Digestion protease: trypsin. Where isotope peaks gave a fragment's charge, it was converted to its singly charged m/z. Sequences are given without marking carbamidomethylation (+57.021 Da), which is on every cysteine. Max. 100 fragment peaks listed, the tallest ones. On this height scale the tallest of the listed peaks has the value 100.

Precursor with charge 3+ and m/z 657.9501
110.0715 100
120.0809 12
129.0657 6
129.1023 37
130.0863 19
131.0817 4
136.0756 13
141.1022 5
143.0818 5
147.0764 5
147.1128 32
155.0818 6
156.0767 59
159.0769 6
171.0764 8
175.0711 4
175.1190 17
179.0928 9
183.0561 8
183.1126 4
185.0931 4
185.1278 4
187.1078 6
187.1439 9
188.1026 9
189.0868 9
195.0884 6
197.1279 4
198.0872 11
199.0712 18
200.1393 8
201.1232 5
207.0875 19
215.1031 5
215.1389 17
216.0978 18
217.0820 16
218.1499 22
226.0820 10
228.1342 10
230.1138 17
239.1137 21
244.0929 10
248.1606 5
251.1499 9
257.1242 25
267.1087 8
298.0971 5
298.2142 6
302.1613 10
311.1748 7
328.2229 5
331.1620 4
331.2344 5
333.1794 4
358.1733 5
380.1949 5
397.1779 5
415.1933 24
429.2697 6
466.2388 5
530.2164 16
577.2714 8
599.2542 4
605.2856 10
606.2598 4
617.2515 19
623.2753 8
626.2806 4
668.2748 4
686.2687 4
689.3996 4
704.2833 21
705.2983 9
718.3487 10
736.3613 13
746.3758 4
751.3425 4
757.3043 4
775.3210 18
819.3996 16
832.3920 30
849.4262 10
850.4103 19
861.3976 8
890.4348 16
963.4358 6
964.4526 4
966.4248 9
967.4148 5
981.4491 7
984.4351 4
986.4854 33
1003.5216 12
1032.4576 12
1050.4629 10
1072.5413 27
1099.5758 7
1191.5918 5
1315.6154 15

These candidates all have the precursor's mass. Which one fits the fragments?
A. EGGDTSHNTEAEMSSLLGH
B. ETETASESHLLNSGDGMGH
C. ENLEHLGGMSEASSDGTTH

Which one? C, ENLEHLGGMSEASSDGTTH. Totals of matched b and y ions: 2 for A, 1 for B and 14 for C.

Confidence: confident
Peaks accounted for:
ion	m/z
imm(H)	110.0715
y2^2	129.0657
int(AS-CO)	131.0817
int(SS-CO)	147.0764
y1	156.0767
int(AS)	159.0769
int(SS)	175.0711
int(SE-CO)	189.0868
int(SE-H2O)	199.0712
int(NL-CO)	200.1393
a2	216.0978
int(SE)	217.0820
b2-H2O	226.0820
int(NL)	228.1342
y2-H2O	239.1137
b2	244.0929
int(HL)	251.1499
y2	257.1242
int(EH)	267.1087
y3	358.1733
int(LEH)	380.1949
y4	415.1933
y5	530.2164
y6	617.2515
b5	623.2753
y7-H2O	686.2687
y7	704.2833
b6-H2O	718.3487
b6	736.3613
y8-H2O	757.3043
y8	775.3210
b8-H2O	832.3920
b8	850.4103
b9-H2O	963.4358
b9	981.4491
b10-H2O	1050.4629